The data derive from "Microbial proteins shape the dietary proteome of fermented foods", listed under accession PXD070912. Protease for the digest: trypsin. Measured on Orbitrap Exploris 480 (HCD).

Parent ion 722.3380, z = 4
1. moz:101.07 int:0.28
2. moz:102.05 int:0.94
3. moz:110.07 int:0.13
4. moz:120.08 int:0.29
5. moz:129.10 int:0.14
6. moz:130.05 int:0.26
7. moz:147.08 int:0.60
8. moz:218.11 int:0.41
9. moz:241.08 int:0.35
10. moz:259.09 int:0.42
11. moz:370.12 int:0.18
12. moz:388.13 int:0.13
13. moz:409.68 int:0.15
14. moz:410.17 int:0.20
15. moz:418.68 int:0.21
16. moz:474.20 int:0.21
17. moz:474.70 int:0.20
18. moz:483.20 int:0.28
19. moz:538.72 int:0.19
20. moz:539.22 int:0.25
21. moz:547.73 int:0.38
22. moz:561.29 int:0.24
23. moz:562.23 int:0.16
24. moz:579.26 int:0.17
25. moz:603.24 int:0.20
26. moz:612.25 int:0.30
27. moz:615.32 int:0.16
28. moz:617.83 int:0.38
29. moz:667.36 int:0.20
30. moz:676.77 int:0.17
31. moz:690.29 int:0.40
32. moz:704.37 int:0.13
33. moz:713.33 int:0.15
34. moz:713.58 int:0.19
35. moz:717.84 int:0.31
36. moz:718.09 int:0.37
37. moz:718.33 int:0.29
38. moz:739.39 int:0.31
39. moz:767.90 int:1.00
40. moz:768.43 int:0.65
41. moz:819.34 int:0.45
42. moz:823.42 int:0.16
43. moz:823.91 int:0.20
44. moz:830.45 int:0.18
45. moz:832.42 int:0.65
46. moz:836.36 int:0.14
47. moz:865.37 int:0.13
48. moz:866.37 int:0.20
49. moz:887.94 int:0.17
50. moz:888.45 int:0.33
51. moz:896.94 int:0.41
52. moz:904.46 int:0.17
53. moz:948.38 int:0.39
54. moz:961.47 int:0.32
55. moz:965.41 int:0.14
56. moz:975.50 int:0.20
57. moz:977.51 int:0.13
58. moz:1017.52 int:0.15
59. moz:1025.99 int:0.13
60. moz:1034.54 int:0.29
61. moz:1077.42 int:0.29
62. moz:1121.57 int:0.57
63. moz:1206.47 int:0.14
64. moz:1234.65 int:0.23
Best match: QGQHQQEEEEEGGSVLSGFSKHFLAQ (99%)
Elemental formula: C123H184N36O45
Mass error: +0.4 ppm
Intensity explained: 86%
Bonds covered: 16 of 25
Observed mass: 2885.323 Da
Order not shown by the fragments: Q1-Q5, Q6-E7, G13-S14, S20-K21, H22-L24
Assignments:
1. moz:101.07 int:0.28 ann:a1
2. moz:102.05 int:0.94 ann:immonium E
3. moz:110.07 int:0.13 ann:immonium H
4. moz:120.08 int:0.29 ann:immonium F
5. moz:129.10 int:0.14 ann:?
6. moz:130.05 int:0.26 ann:y1-NH3
7. moz:147.08 int:0.60 ann:y1
8. moz:218.11 int:0.41 ann:y2
9. moz:241.08 int:0.35 ann:int. EE-H2O
10. moz:259.09 int:0.42 ann:int. EE
11. moz:370.12 int:0.18 ann:int. EEE-H2O
12. moz:388.13 int:0.13 ann:int. EEE
13. moz:409.68 int:0.15 ann:b7-H2O++
14. moz:410.17 int:0.20 ann:b7-NH3++
15. moz:418.68 int:0.21 ann:b7++
16. moz:474.20 int:0.21 ann:b8-H2O++
17. moz:474.70 int:0.20 ann:b8-NH3++
18. moz:483.20 int:0.28 ann:b8++
19. moz:538.72 int:0.19 ann:b9-H2O++
20. moz:539.22 int:0.25 ann:b9-NH3++
21. moz:547.73 int:0.38 ann:b9++
22. moz:561.29 int:0.24 ann:y10++
23. moz:562.23 int:0.16 ann:?
24. moz:579.26 int:0.17 ann:b5
25. moz:603.24 int:0.20 ann:b10-H2O++
26. moz:612.25 int:0.30 ann:b10++
27. moz:615.32 int:0.16 ann:y5
28. moz:617.83 int:0.38 ann:y11++
29. moz:667.36 int:0.20 ann:y12++
30. moz:676.77 int:0.17 ann:b11++
31. moz:690.29 int:0.40 ann:b6-NH3
32. moz:704.37 int:0.13 ann:?
33. moz:713.33 int:0.15 ann:?
34. moz:713.58 int:0.19 ann:?
35. moz:717.84 int:0.31 ann:prec-H2O++++
36. moz:718.09 int:0.37 ann:prec-NH3++++
37. moz:718.33 int:0.29 ann:?
38. moz:739.39 int:0.31 ann:y14++
39. moz:767.90 int:1.00 ann:y15++
40. moz:768.43 int:0.65 ann:?
41. moz:819.34 int:0.45 ann:b7-NH3
42. moz:823.42 int:0.16 ann:y16-H2O++
43. moz:823.91 int:0.20 ann:y16-NH3++
44. moz:830.45 int:0.18 ann:y7
45. moz:832.42 int:0.65 ann:y16++
46. moz:836.36 int:0.14 ann:b7
47. moz:865.37 int:0.13 ann:?
48. moz:866.37 int:0.20 ann:?
49. moz:887.94 int:0.17 ann:y17-H2O++
50. moz:888.45 int:0.33 ann:y17-H2O++ isotope
51. moz:896.94 int:0.41 ann:y17++
52. moz:904.46 int:0.17 ann:?
53. moz:948.38 int:0.39 ann:b8-NH3
54. moz:961.47 int:0.32 ann:y18++
55. moz:965.41 int:0.14 ann:b8
56. moz:975.50 int:0.20 ann:?
57. moz:977.51 int:0.13 ann:y8
58. moz:1017.52 int:0.15 ann:?
59. moz:1025.99 int:0.13 ann:y19++
60. moz:1034.54 int:0.29 ann:y9
61. moz:1077.42 int:0.29 ann:b9-NH3
62. moz:1121.57 int:0.57 ann:y10
63. moz:1206.47 int:0.14 ann:b10-NH3
64. moz:1234.65 int:0.23 ann:y11